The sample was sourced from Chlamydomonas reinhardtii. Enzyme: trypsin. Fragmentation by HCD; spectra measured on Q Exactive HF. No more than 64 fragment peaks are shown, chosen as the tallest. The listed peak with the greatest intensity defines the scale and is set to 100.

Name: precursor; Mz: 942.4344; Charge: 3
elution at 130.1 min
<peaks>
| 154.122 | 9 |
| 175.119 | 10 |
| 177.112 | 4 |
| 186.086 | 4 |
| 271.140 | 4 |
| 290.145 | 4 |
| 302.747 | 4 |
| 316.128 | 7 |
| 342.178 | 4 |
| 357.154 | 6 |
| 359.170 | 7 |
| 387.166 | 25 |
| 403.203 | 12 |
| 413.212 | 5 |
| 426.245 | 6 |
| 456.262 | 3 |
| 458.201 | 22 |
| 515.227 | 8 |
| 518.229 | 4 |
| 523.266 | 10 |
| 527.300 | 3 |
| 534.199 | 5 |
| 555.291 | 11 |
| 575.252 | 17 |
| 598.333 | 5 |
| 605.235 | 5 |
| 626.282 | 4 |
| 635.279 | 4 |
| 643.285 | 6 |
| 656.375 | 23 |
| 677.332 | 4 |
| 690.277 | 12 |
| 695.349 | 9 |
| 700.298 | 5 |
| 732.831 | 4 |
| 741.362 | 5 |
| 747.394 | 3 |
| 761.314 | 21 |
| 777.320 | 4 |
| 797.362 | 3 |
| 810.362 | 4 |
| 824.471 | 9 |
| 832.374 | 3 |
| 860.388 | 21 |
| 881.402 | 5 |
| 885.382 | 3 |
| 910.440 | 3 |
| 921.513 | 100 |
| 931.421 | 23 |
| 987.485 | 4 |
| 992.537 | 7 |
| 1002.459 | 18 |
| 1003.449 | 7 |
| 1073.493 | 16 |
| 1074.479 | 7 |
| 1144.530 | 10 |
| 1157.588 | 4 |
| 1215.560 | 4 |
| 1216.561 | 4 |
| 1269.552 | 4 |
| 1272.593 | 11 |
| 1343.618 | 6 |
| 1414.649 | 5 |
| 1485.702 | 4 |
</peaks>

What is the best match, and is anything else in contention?
[Gln->pyro-Glu]-QFGAAGQGQGQGQAAAAAGAAAAAVADGDGNGR (0.99)

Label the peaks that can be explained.
175.12: y1+ | 186.09: internal GQ | 271.14: internal QAA | 316.13: b3+ | 342.18: internal QAAA | 359.17: a4+ | 387.17: b4+ | 403.20: y4+ | 458.20: b5+ | 515.23: b6+ | 518.23: y5+ | 575.25: y6+ | 643.29: b7+ | 690.28: y7+ | 700.30: b8+ | 761.31: y8+ | 860.39: y9+ | 885.38: b10+ | 931.42: y10+ | 1002.46: y11+ | 1073.49: y12+ | 1144.53: y13+ | 1215.56: y14+ | 1216.56: y14+ iso1 | 1269.55: b14+ | 1272.59: y15+ | 1343.62: y16+ | 1414.65: y17+ | 1485.70: y18+

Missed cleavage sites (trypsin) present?
None.

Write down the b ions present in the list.
b3, b4, b5, b6, b7, b8, b10 and b14.